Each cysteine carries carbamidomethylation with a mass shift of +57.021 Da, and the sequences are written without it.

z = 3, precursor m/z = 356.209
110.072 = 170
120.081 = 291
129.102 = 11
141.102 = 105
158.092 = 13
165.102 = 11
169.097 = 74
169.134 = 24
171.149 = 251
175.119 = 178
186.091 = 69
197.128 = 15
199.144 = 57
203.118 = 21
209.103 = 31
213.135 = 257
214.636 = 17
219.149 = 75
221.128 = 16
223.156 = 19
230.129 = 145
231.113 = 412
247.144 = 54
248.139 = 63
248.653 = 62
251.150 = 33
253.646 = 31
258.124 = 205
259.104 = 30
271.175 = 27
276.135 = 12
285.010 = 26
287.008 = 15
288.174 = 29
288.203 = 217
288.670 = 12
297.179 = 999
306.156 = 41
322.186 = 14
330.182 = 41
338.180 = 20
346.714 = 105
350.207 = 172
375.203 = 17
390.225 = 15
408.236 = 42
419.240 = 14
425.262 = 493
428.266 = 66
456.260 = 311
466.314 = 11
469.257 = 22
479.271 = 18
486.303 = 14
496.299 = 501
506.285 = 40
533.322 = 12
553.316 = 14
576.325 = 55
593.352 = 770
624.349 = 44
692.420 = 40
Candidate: QFVVPAHLR
Probability: 0.99
Monoisotopic mass: 1065.6083 Da | Share of listed intensity explained: 84% | Bonds covered: 7 of 8 | Protein match: CUB domain-containing protein 1 (CDCP1, Q9H5V8) | Taxon: Homo sapiens | Residues the ladder does not order: Q1-F2
Fragment ions: {"immonium H": 110.072, "immonium F": 120.081, "int(PA-CO)": 141.102, "y(1)-NH3": 158.092, "int(PA)": 169.097, "int(VP-CO)": 169.134, "int(VV-CO)": 171.149, "y(1)": 175.119, "int(VP)": 197.128, "int(VV)": 199.144, "int(AH)": 209.103, "y(3)^2": 213.135, "int(FV-CO)": 219.149, "int(HL-CO)": 223.156, "int(FV)": 247.144, "a(2)": 248.139, "y(4)^2": 248.653, "int(HL)": 251.150, "b(2)-H2O": 258.124, "y(2)-NH3": 271.175, "b(2)": 276.135, "y(2)": 288.203, "y(5)^2": 297.179, "int(PAH)": 306.156, "int(AHL)": 322.186, "y(6)^2": 346.714, "parent-H2O^3": 350.207, "b(3)": 375.203, "y(3)-NH3": 408.236, "int(PAHL)": 419.240, "y(3)": 425.262, "b(4)-H2O": 456.260, "y(4)-NH3": 479.271, "y(4)": 496.299, "b(5)-H2O": 553.316, "y(5)-NH3": 576.325, "y(5)": 593.352, "b(6)-H2O": 624.349, "y(6)": 692.420}

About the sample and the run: The analysed material came from Homo sapiens. Tandem mass spectra were obtained by HCD.